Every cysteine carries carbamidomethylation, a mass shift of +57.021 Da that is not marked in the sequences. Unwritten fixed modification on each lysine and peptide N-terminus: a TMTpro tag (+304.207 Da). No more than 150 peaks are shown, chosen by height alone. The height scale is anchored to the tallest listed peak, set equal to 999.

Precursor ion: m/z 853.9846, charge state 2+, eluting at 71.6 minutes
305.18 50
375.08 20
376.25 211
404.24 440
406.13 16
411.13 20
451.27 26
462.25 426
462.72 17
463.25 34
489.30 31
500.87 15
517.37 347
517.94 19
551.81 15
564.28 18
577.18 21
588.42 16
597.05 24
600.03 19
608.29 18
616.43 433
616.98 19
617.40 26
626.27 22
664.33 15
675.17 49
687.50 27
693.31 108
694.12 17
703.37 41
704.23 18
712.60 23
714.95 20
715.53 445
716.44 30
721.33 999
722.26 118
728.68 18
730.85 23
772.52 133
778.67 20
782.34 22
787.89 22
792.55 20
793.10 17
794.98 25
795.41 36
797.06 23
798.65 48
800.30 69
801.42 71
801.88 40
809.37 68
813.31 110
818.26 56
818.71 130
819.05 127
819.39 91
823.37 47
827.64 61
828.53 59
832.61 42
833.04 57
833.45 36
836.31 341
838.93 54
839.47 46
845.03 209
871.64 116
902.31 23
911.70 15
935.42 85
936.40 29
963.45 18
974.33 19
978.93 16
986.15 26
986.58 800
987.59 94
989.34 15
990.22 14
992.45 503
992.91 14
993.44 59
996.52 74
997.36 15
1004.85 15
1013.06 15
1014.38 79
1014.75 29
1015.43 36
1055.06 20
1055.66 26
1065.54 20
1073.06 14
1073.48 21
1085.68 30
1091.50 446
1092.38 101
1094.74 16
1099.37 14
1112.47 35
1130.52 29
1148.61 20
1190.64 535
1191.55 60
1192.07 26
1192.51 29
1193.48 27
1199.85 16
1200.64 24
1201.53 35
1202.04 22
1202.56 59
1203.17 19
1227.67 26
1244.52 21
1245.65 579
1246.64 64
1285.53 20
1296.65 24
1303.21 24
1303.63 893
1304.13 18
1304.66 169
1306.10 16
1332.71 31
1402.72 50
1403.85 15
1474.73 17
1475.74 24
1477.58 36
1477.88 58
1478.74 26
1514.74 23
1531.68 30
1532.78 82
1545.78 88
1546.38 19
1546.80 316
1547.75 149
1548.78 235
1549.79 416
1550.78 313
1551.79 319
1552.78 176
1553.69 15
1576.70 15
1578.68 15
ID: VIVVGVDGSDSSLR [0.99]
Formula: C67[13C]7H128N18[15N]2O25; Mass error: +0.7 ppm; Explained intensity: 62%; Bonds covered: 12 of 13; From protein: UspA domain-containing protein (KY5_7413c, A0A291QL49); Location: 18-31
Fragment ions: a1+ at 376.25, b1+ at 404.24, y4+ at 462.25, a2+ at 489.30, b2+ at 517.37, y5+ at 577.18, b3+ at 616.43, y6+ at 664.33, a4+ at 687.50, y7-H2O+ at 703.37, y7-H2O+ 13C at 704.23, b4+ at 715.53, b4+ 13C at 716.44, y7+ at 721.33, y7+ 13C at 722.26, b5+ at 772.52, y8-H2O+ at 818.26, y8-NH3+ at 819.39, y8+ at 836.31, parent-H2O++ at 845.03, b6+ at 871.64, y9+ at 935.42, y9+ 13C at 936.40, b7+ at 986.58, b7+ 13C at 987.59, y10+ at 992.45, y11-H2O+ at 1073.48, y11+ at 1091.50, y11+ 13C at 1092.38, y12+ at 1190.64, y12+ 13C at 1191.55, b10-H2O+ at 1227.67, b10+ at 1245.65, b10+ 13C at 1246.64, y13+ at 1303.63, b11+ at 1332.71, b13-H2O+ at 1514.74, b13+ at 1532.78

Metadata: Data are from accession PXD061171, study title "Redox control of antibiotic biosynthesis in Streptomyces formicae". The sample was taken from Streptomyces formicae. Recorded for this sample: material: whole-cell biomass; medium: SFM agar; time: 5 days growth. Enzyme: trypsin. Precursors were fragmented using CID; instrument: Orbitrap Eclipse. MS2 resolution: low (0.5 m/z tolerance).